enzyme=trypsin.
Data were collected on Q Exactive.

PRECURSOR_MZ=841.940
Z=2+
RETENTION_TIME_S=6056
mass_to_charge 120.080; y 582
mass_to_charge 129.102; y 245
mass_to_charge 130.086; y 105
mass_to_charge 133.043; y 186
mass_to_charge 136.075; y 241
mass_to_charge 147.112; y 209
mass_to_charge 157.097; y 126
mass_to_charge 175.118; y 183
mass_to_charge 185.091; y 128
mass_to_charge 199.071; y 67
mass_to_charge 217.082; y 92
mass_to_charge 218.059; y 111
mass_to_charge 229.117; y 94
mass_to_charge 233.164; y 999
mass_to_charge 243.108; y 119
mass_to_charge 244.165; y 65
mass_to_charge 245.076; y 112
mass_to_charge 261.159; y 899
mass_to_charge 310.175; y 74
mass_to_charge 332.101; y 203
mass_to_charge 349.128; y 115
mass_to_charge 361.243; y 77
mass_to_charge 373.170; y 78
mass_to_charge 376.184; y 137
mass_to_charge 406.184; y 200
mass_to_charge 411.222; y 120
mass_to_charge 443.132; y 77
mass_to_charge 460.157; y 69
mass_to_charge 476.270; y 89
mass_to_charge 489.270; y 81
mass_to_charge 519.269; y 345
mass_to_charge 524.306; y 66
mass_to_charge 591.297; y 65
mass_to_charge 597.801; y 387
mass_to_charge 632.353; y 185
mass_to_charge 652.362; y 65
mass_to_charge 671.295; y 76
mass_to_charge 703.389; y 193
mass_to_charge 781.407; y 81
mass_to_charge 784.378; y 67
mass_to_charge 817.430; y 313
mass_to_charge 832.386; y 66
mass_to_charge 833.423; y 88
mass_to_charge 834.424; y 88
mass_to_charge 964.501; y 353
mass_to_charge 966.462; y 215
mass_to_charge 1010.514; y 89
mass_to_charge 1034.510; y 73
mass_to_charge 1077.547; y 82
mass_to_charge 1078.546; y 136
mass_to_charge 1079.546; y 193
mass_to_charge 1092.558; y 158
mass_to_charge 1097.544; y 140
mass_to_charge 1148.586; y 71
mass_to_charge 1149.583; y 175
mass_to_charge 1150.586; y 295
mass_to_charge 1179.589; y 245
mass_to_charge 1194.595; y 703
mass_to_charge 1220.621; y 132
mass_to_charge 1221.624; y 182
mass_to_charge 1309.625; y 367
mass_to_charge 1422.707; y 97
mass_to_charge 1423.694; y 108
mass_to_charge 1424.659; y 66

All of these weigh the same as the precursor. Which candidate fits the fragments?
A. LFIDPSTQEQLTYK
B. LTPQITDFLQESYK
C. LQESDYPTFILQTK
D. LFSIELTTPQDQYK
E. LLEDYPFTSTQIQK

Answer: A (LFIDPSTQEQLTYK). Totals of matched b and y ions: 14 for A, 2 for B, 1 for C, 5 for D and 1 for E.

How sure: strong
Fragment matches:
a2	233.164
b2	261.159
y10	1194.595
imm. F	120.080
y10^2	597.801
y11	1309.625
y1-H2O	129.102
imm. Y	136.075
y1	147.112
y9	1097.544
int. FID	376.184
int. PS	185.091
y3	411.222
y1-NH3	130.086
y12	1422.707
int. ID	229.117
y8	1010.514
prec-NH3^2	833.423
y6	781.407
b4	489.270
int. PSTQEQ	671.295
y2	310.175
y4	524.306
y5	652.362
Another precursor seems to contribute: VGTDESQFNAILC(cam)AR (2+, m/z 840.90): b2 157.097, y1 175.118, b4 373.170, y3 406.184, y4 519.269, y5 632.353, y6 703.389, y7 817.430, y8 964.501, y9 1092.558, y10 1179.589